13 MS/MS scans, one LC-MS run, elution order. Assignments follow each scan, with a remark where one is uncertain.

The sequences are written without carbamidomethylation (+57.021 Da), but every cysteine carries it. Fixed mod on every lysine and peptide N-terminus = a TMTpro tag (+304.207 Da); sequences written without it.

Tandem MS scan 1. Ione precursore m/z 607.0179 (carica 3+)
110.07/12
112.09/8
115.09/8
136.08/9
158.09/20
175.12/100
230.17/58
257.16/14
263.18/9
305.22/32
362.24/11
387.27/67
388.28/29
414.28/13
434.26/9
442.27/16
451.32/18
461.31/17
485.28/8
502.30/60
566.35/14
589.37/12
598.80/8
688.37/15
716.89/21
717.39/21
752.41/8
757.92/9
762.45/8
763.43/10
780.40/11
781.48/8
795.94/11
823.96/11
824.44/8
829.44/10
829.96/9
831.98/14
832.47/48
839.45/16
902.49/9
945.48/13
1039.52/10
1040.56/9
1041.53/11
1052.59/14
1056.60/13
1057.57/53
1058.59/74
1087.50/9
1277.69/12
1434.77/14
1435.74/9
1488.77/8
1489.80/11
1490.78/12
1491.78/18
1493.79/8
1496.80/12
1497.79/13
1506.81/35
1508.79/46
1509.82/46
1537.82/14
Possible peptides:
1. HKQEADDIVR [99%]
Annotated peaks: [(175.12, "y1+"), (387.27, "y3+"), (502.30, "y4+"), (688.37, "y6+"), (945.48, "y8+"), (442.27, "b1+"), (566.35, "b4++"), (716.89, "b7++"), (158.09, "y1-NH3+"), (257.16, "y2-NH3+"), (485.28, "y4-NH3+"), (414.28, "a1+"), (110.07, "imm(H)"), (112.09, "imm(R-NH3)"), (305.22, "tag ion"), (717.39, "b7++ iso1")]

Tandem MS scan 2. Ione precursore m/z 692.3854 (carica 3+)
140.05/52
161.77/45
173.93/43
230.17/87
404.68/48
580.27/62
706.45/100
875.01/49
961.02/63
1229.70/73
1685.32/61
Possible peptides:
1. CDGKGNEPGTK [60%]
Annotated peaks: [(706.45, "y4+"), (580.27, "b2+")]

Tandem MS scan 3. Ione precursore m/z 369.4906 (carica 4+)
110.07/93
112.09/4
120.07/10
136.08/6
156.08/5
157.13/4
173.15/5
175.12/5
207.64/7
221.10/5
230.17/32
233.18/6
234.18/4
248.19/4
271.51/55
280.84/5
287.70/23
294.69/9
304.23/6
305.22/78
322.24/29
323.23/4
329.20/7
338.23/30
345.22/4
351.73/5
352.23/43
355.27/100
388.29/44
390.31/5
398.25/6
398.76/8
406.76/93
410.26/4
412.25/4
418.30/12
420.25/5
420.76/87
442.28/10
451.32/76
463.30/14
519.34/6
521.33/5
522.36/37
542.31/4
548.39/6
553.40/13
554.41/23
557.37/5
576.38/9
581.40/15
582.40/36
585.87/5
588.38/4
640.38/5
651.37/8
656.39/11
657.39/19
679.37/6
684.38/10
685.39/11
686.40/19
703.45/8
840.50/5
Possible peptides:
1. LREHLAK [99%]
Annotated peaks: [(451.32, "y1+"), (522.36, "y2+"), (418.30, "b1+"), (287.70, "b2++"), (703.45, "b3+"), (352.23, "b3++"), (840.50, "b4+"), (420.76, "b4++"), (280.84, "b4+++"), (442.28, "y5-H2O++"), (557.37, "b2-NH3+"), (412.25, "b4-NH3++"), (390.31, "a1+"), (110.07, "imm(H)"), (112.09, "imm(R-NH3)"), (305.22, "tag ion")]

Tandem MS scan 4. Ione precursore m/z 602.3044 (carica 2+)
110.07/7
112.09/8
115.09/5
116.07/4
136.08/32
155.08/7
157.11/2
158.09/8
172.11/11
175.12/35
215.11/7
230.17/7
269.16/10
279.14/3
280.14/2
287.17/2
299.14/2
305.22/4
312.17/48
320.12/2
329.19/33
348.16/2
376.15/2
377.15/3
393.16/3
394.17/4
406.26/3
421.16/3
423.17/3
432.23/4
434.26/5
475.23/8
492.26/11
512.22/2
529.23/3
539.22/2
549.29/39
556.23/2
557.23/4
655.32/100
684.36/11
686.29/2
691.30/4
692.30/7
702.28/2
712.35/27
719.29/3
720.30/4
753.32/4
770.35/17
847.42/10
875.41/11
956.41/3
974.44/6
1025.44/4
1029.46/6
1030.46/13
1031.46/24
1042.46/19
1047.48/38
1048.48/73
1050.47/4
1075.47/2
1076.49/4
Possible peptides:
1. EDYYPGR [99%]
Annotated peaks: [(175.12, "y1+"), (329.19, "y3+"), (492.26, "y4+"), (655.32, "y5+"), (770.35, "y6+"), (434.26, "b1+"), (549.29, "b2+"), (712.35, "b3+"), (875.41, "b4+"), (157.11, "y1-H2O+"), (158.09, "y1-NH3+"), (215.11, "y2-NH3+"), (312.17, "y3-NH3+"), (475.23, "y4-NH3+"), (753.32, "y6-NH3+"), (406.26, "a1+"), (684.36, "a3+"), (847.42, "a4+"), (155.08, "internal-PG"), (539.22, "internal-DYYP"), (112.09, "imm(R-NH3)"), (136.08, "imm(Y)"), (305.22, "tag ion")]

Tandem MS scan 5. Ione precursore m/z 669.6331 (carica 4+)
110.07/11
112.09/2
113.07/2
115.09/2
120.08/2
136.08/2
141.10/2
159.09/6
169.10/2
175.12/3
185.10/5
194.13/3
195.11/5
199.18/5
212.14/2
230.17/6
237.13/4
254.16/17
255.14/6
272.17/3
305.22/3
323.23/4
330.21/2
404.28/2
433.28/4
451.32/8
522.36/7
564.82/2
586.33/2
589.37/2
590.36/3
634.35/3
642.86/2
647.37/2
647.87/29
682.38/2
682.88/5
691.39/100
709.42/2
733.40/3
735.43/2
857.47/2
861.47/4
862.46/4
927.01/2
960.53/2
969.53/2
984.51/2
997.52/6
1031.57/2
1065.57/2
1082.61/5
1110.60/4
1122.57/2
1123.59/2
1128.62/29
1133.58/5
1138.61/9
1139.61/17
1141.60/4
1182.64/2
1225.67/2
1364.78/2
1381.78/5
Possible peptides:
1. QKENADPRPAVQFSNLPR [99%]
Annotated peaks: [(175.12, "y1+"), (272.17, "y2+"), (586.33, "y5+"), (733.40, "y6+"), (861.47, "y7+"), (960.53, "y8+"), (1031.57, "y9+"), (1128.62, "y10+"), (564.82, "y10++"), (642.86, "y11++"), (1381.78, "y12+"), (691.39, "y12++"), (590.36, "b5++"), (647.87, "b6++"), (254.16, "y2-H2O+"), (255.14, "y2-NH3+"), (1110.60, "y10-H2O+"), (634.35, "y11-NH3++"), (682.38, "y12-H2O++"), (682.88, "y12-NH3++"), (141.10, "internal-PA-CO"), (169.10, "internal-PA"), (112.09, "imm(R-NH3)"), (120.08, "imm(F)"), (305.22, "tag ion"), (862.46, "y7+ iso1")]

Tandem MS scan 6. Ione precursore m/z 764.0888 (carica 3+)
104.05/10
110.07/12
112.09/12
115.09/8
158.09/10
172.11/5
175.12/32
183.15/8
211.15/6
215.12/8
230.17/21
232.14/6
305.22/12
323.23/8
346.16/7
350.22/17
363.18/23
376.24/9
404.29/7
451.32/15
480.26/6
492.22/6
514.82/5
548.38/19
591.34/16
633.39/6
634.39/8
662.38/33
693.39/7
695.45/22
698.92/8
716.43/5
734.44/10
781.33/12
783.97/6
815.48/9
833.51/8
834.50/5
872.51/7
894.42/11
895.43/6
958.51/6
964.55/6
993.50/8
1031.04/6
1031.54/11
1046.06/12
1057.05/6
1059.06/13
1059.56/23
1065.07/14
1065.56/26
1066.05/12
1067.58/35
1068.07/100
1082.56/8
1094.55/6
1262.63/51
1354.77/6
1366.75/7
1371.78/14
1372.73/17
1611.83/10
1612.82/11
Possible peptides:
1. AASGAPLRPATVLGTMEMGR [99%]
Annotated peaks: [(175.12, "y1+"), (232.14, "y2+"), (363.18, "y3+"), (492.22, "y4+"), (781.33, "y7+"), (894.42, "y8+"), (993.50, "y9+"), (1094.55, "y10+"), (1262.63, "y12+"), (376.24, "b1+"), (591.34, "b4+"), (662.38, "b5+"), (872.51, "b7+"), (514.82, "b8++"), (698.92, "b12++"), (783.97, "b14++"), (834.50, "b15++"), (964.55, "b17++"), (158.09, "y1-NH3+"), (215.12, "y2-NH3+"), (346.16, "y3-NH3+"), (1611.83, "y15-NH3+"), (634.39, "a5+"), (104.05, "imm(M)"), (112.09, "imm(R-NH3)"), (305.22, "tag ion"), (1612.82, "y15-NH3+ iso1")]
Probable co-eluting peptide: NTITVPFK [z=2] - y1+ 451.32, b3+ 633.39, y3+ 695.45, b4+ 734.44, b5+ 833.51

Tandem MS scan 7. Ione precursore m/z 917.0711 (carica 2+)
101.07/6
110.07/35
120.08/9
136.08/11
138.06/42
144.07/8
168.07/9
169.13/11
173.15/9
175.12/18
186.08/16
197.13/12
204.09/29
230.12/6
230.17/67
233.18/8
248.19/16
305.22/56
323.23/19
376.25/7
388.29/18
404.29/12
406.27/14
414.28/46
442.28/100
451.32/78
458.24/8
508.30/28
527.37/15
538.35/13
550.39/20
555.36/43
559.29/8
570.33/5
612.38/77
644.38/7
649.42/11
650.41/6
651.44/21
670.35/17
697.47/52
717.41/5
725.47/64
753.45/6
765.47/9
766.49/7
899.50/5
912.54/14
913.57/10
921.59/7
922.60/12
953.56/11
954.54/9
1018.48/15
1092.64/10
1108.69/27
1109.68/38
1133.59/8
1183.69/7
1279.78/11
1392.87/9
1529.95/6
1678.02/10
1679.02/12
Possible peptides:
1. HLGLPVFNTVK [99%]
Annotated peaks: [(451.32, "y1+"), (550.39, "y2+"), (651.44, "y3+"), (912.54, "y5+"), (1108.69, "y7+"), (442.28, "b1+"), (555.36, "b2+"), (612.38, "b3+"), (725.47, "b4+"), (921.59, "b6+"), (414.28, "a1+"), (527.37, "a2+"), (697.47, "a4+"), (169.13, "internal-PV-CO"), (197.13, "internal-PV"), (458.24, "internal-PVFN"), (559.29, "internal-PVFNT"), (110.07, "imm(H)"), (120.08, "imm(F)"), (305.22, "tag ion")]

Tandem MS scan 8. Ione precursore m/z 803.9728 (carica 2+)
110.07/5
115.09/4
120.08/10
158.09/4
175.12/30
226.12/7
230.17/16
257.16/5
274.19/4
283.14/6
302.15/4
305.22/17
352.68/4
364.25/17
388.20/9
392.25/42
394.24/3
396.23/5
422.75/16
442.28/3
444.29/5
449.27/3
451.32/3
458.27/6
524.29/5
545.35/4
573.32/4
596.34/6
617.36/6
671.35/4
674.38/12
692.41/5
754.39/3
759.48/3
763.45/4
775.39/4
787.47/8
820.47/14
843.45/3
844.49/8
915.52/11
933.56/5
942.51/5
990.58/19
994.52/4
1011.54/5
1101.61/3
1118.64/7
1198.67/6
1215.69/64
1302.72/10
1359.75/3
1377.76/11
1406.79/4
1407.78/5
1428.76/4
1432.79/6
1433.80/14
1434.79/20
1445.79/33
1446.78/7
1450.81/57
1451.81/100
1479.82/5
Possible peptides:
1. SPQGLGAFTAVVR [99%]
Annotated peaks: [(175.12, "y1+"), (274.19, "y2+"), (444.29, "y4+"), (545.35, "y5+"), (692.41, "y6+"), (763.45, "y7+"), (820.47, "y8+"), (933.56, "y9+"), (990.58, "y10+"), (1118.64, "y11+"), (1215.69, "y12+"), (392.25, "b1+"), (617.36, "b3+"), (674.38, "b4+"), (787.47, "b5+"), (844.49, "b6+"), (915.52, "b7+"), (158.09, "y1-NH3+"), (257.16, "y2-NH3+"), (1101.61, "y11-NH3+"), (1198.67, "y12-NH3+"), (364.25, "a1+"), (226.12, "internal-PQ"), (283.14, "internal-PQG"), (396.23, "internal-PQGL"), (524.29, "internal-PQGLGA"), (120.08, "imm(F)"), (305.22, "tag ion")]

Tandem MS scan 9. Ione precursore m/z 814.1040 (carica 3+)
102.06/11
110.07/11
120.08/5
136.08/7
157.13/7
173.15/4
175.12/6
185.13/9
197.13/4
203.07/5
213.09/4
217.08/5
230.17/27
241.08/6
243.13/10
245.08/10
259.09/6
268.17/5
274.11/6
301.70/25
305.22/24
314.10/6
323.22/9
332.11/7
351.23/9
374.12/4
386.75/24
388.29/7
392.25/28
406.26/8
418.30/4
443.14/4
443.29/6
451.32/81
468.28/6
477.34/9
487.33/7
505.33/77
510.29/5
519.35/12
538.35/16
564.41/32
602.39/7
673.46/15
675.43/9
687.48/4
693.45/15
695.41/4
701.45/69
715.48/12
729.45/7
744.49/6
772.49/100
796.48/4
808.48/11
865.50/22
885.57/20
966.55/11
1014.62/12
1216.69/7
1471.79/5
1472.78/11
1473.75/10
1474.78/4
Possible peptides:
1. SLPVALESDEETGDELK [99%]
Annotated peaks: [(451.32, "y1+"), (564.41, "y2+"), (693.45, "y3+"), (808.48, "y4+"), (865.50, "y5+"), (966.55, "y6+"), (392.25, "b1+"), (505.33, "b2+"), (602.39, "b3+"), (701.45, "b4+"), (772.49, "b5+"), (885.57, "b6+"), (1014.62, "b7+"), (1216.69, "b9+"), (675.43, "y3-H2O+"), (487.33, "b2-H2O+"), (477.34, "a2+"), (673.46, "a4+"), (744.49, "a5+"), (157.13, "internal-AL-CO"), (185.13, "internal-AL"), (197.13, "internal-PV"), (203.07, "internal-SD"), (217.08, "internal-ES"), (241.08, "internal-EE-H2O"), (243.13, "internal-LE"), (245.08, "internal-DE"), (259.09, "internal-EE"), (268.17, "internal-PVA"), (274.11, "internal-TGD"), (314.10, "internal-ESD-H2O"), (332.11, "internal-ESD"), (374.12, "internal-DEE"), (510.29, "internal-PVALE"), (102.06, "imm(E)"), (305.22, "tag ion")]

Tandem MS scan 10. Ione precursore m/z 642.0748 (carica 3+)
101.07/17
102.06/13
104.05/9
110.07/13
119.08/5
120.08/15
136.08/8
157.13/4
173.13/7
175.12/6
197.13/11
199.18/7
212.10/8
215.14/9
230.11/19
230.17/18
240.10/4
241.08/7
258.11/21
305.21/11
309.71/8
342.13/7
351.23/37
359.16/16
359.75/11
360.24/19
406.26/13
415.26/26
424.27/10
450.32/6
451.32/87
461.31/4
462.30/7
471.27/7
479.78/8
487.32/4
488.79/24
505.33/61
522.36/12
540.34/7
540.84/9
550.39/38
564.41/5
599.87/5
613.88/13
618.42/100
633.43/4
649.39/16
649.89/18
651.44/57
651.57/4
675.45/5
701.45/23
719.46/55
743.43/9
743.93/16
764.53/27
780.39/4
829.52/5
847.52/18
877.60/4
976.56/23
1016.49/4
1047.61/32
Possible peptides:
1. TVLTQEAIITVK [90%]
2. TVLTQEALITVK [5%]
Annotated peaks for the leading candidate: [(451.32, "y1+"), (550.39, "y2+"), (651.44, "y3+"), (764.53, "y4+"), (406.26, "b1+"), (505.33, "b2+"), (618.42, "b3+"), (719.46, "b4+"), (847.52, "b5+"), (976.56, "b6+"), (1047.61, "b7+"), (633.43, "y3-H2O+"), (487.32, "b2-H2O+"), (701.45, "b4-H2O+"), (829.52, "b5-H2O+"), (197.13, "internal-LT-H2O"), (212.10, "internal-TQ-H2O"), (215.14, "internal-LT"), (230.11, "internal-TQ"), (240.10, "internal-QE-H2O"), (258.11, "internal-QE"), (359.16, "internal-TQE"), (101.07, "imm(Q)"), (102.06, "imm(E)"), (305.21, "tag ion")]

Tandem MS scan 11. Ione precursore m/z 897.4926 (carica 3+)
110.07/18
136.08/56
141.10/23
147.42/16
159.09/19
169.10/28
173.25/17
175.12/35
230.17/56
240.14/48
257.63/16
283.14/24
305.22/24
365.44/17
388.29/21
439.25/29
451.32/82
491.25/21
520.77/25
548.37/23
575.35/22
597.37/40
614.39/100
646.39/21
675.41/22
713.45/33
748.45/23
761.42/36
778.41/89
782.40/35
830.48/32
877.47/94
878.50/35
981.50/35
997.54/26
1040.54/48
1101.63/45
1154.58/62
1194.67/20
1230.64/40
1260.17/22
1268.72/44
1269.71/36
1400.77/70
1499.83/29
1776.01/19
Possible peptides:
1. MIDNVYNPAAIAVDWVYK [90%]
Annotated peaks: [(451.32, "y1+"), (614.39, "y2+"), (713.45, "y3+"), (778.41, "b4+"), (877.47, "b5+"), (1040.54, "b6+"), (1154.58, "b7+"), (997.54, "y5-NH3+"), (240.14, "internal-PAA"), (136.08, "imm(Y)"), (159.09, "imm(W)"), (305.22, "tag ion")]
Probable co-eluting peptide: GVNADKVGIEAAEMLLANLR [z=3] - y1+ 175.12, b3+ 575.35, b5+ 761.42, y11+ 1230.64, y14+ 1499.83

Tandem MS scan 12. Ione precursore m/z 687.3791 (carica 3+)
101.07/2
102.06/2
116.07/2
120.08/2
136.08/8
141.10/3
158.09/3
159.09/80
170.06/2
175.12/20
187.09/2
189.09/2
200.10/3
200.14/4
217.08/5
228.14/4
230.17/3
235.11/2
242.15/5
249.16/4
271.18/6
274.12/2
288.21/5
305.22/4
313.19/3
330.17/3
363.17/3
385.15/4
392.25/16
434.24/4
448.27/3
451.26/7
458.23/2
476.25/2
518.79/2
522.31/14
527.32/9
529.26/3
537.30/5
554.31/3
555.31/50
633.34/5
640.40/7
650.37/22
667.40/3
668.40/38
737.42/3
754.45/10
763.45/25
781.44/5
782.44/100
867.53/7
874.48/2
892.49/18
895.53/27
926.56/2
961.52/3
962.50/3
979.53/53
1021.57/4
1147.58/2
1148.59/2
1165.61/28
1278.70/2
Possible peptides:
1. SYLNIWSELQAYIR [99%]
Annotated peaks: [(175.12, "y1+"), (288.21, "y2+"), (522.31, "y4+"), (650.37, "y5+"), (763.45, "y6+"), (892.49, "y7+"), (979.53, "y8+"), (1165.61, "y9+"), (1278.70, "y10+"), (392.25, "b1+"), (555.31, "b2+"), (668.40, "b3+"), (782.44, "b4+"), (895.53, "b5+"), (158.09, "y1-NH3+"), (271.18, "y2-NH3+"), (434.24, "y3-NH3+"), (633.34, "y5-NH3+"), (874.48, "y7-H2O+"), (961.52, "y8-H2O+"), (962.50, "y8-NH3+"), (537.30, "b2-H2O+"), (527.32, "a2+"), (640.40, "a3+"), (754.45, "a4+"), (867.53, "a5+"), (189.09, "internal-SE-CO"), (200.10, "internal-QA"), (200.14, "internal-LN-CO"), (217.08, "internal-SE"), (228.14, "internal-LN"), (235.11, "internal-AY"), (242.15, "internal-LQ"), (274.12, "internal-WS"), (313.19, "internal-LQA"), (330.17, "internal-SEL"), (363.17, "internal-QAY"), (476.25, "internal-LQAY"), (101.07, "imm(Q)"), (102.06, "imm(E)"), (136.08, "imm(Y)"), (159.09, "imm(W)"), (305.22, "tag ion")]

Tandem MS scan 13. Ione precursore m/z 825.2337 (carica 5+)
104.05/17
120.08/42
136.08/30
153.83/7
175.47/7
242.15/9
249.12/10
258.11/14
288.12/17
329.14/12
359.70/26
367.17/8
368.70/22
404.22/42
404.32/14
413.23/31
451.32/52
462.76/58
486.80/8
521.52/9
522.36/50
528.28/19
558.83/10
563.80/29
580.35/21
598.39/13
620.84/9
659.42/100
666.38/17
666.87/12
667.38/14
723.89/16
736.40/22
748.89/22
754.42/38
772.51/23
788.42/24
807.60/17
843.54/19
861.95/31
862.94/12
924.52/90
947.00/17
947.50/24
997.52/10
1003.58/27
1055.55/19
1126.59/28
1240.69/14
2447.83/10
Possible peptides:
1. FQSSAVMALQEASEAYLVGLFEDTNLCAIHAK [99%]
Annotated peaks: [(451.32, "y1+"), (522.36, "y2+"), (659.42, "y3+"), (772.51, "y4+"), (843.54, "y5+"), (1003.58, "y6+"), (558.83, "y7++"), (666.38, "y9++"), (723.89, "y10++"), (788.42, "y11++"), (861.95, "y12++"), (947.00, "y14++"), (580.35, "b2+"), (667.38, "b3+"), (754.42, "b4+"), (924.52, "b6+"), (1055.55, "b7+"), (1126.59, "b8+"), (736.40, "b4-H2O+"), (242.15, "internal-LQ"), (258.11, "internal-QE"), (288.12, "internal-EAS"), (329.14, "internal-QEA"), (104.05, "imm(M)"), (120.08, "imm(F)"), (136.08, "imm(Y)"), (947.50, "y14++ iso1")]

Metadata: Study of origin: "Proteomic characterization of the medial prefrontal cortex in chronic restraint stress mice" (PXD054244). Sample from Mus musculus. Sample conditions: material: medial prefrontal cortex. Proteins were cut into peptides with trypsin. The mass spectrometer was Orbitrap Fusion Lumos.